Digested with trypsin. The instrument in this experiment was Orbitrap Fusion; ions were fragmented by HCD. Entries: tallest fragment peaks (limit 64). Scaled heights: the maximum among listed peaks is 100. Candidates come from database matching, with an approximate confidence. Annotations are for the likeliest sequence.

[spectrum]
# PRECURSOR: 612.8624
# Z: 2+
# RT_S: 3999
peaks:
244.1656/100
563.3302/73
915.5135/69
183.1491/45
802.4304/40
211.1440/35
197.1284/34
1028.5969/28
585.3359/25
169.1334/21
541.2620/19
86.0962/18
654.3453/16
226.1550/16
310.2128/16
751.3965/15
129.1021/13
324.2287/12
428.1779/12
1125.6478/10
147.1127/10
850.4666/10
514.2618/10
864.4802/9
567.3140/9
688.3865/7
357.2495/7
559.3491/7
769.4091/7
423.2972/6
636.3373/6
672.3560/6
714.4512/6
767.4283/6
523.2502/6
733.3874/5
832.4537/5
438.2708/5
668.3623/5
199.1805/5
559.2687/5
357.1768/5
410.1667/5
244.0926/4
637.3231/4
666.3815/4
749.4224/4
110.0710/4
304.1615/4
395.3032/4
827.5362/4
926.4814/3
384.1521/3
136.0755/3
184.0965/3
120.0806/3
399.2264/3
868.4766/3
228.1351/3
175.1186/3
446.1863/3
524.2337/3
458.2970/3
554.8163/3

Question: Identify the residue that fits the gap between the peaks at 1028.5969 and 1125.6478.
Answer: The two peaks differ by 97.0509; this matches proline (P), residue mass 97.0528.

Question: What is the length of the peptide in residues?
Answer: It contains 11 residues.

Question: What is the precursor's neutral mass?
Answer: 1223.710 Da, the result of (m/z minus 1.00728) times 2.

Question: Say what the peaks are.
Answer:
147.1127  y1 +K
244.1656  y2 +P
357.2495  y3 +I
458.2970  y4 +T
559.3491  y5 +T
688.3865  y6 +E
802.4304  y7 +N
915.5135  y8 +I
1028.5969  y9 +I
1125.6478  y10 +P
563.3302  y10++
197.1284  b2 +VP
310.2128  b3 +I
423.2972  b4 +I
666.3815  b6 +NE
767.4283  b7 +T
868.4766  b8 +T
129.1021  y1-H2O
226.1550  y2-H2O
554.8163  y10-NH3++
749.4224  b7-H2O
850.4666  b8-H2O
169.1334  a2
395.3032  a4
183.1491  PI-CO internal
211.1440  PI internal
228.1351  IN internal
244.0926  NE internal
324.2287  PII internal
357.1768  INE internal
438.2708  PIIN internal
446.1863  NETT internal
567.3140  PIINE internal
668.3623  PIINET internal
86.0962  immonium L/I

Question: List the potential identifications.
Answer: VPIINETTIPK, near certain, 99%

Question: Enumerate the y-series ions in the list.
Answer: y1, y2, y3, y4, y5, y6, y7, y8, y9 and y10.